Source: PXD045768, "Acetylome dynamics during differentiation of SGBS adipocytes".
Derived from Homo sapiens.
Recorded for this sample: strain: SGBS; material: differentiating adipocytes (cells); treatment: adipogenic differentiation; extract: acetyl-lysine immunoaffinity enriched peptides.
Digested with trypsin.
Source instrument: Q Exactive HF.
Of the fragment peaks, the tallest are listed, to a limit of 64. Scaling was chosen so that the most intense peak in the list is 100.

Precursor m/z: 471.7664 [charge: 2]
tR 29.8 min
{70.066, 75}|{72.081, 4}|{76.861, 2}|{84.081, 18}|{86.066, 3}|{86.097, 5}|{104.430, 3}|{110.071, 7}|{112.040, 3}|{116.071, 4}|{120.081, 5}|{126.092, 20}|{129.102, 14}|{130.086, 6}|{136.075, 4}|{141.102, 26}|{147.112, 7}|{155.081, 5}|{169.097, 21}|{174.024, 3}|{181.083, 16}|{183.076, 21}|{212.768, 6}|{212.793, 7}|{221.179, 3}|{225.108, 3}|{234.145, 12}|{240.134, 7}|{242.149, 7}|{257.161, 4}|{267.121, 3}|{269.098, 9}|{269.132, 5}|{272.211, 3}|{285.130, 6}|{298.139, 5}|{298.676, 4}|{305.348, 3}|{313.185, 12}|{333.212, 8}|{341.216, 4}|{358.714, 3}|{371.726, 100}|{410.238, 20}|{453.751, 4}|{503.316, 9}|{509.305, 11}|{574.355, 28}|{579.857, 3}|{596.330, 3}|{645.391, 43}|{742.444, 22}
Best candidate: (+42.01)-SAPAAK(+42.01)VSK, probability 99%
Error: +0.1 ppm
Explained intensity: 79%
Cleavages seen: 7 of 8
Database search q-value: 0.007
Species: Homo sapiens
Residues the ladder does not order: S1-A2
Annotated peaks: 147.112 [y1]; 234.145 [y2]; 333.212 [y3]; 503.316 [y4]; 574.355 [y5]; 645.391 [y6]; 742.444 [y7]; 371.726 [y7(2+)]; 298.139 [b3]; 129.102 [y1-H2O]; 130.086 [y1-NH3]; 183.076 [b2-H2O]; 141.102 [internal-AP-CO]; 169.097 [internal-AP]; 240.134 [internal-APA]; 242.149 [internal-AK(+42.01)]; 313.185 [internal-AAK(+42.01)]; 341.216 [internal-AK(+42.01)V]; 410.238 [internal-PAAK(+42.01)]; 509.305 [internal-PAAK(+42.01)V]; 70.066 [Imm-P]; 72.081 [Imm-V]; 84.081 [Imm-K-NH3]; 126.092 [Imm-K(ac)-NH3]